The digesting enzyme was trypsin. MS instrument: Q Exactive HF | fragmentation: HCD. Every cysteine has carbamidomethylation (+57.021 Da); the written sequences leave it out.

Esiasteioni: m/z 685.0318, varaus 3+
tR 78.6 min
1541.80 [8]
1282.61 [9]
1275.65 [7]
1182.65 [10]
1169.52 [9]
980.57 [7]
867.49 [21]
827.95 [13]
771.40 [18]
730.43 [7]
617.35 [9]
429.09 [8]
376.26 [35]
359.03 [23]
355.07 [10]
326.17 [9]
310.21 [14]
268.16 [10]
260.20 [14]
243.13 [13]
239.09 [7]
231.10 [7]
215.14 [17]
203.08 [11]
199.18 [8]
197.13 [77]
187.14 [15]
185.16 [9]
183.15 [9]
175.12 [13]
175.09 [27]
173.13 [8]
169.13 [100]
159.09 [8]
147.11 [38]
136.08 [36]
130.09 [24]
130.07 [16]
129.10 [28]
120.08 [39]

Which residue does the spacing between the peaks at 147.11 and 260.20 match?
The gap comes to 113.09. The residue that fits is leucine or isoleucine (L/I), residue mass 113.08.

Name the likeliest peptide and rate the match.
MAPVITEETTLHLEDIIK, very strong

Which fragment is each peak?
129.10 is y1-H2O | 130.09 is y1-NH3 | 147.11 is y1 | 175.09 is a2 | 187.14 is y3 2+ | 203.08 is b2 | 260.20 is y2 | 268.16 is internal APV | 310.21 is internal PVI | 617.35 is y5 | 730.43 is y6 | 771.40 is y13 2+ | 827.95 is y14 2+ | 867.49 is y7 | 980.57 is y8 | 1182.65 is y10 | 1541.80 is y13

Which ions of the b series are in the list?
b2.

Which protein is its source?
U3 small nucleolar ribonucleoprotein protein MPP10 (Mphosph10, Q810V0), residues 414 to 431.

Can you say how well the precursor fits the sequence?
Error in ppm: -3.8 (calculated m/z 685.0344).